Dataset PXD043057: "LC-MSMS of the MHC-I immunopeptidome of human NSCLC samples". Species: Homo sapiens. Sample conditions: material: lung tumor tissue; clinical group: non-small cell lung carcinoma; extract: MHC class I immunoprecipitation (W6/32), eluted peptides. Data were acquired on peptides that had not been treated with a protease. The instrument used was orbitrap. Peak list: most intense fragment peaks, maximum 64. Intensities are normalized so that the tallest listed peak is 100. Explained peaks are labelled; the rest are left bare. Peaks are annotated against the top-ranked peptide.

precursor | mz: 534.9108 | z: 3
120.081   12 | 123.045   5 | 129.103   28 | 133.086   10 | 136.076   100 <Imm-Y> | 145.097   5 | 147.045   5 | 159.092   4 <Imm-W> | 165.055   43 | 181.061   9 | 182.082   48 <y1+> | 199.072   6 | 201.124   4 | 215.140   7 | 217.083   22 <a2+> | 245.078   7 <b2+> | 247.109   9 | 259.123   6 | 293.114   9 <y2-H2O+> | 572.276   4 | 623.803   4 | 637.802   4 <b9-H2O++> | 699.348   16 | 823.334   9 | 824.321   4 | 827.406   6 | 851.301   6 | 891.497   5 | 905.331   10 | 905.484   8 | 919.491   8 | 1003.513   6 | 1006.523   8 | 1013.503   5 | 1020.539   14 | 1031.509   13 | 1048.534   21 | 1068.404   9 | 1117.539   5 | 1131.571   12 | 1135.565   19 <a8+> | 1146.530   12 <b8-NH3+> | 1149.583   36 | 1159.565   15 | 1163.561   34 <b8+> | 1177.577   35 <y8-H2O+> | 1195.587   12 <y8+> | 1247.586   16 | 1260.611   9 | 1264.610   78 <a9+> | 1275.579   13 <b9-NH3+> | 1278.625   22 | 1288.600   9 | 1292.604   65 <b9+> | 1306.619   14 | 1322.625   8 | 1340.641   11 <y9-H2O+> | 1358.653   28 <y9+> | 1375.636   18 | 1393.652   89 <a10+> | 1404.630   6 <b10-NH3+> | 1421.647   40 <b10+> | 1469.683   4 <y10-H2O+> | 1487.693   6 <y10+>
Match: DEYKRRWEEEY
Assignment confidence: 99%
Not ruled out: -
Formula: C71H99N19O24
Error: -0.3 ppm
Backbone bonds with an ion: 6 of 10
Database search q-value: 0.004
From protein: Non-homologous end joining factor IFFO1 (IFFO1, Q0D2I5)
Location: 253-263
Protein's organism: Homo sapiens
Neutral mass: 1601.711 Da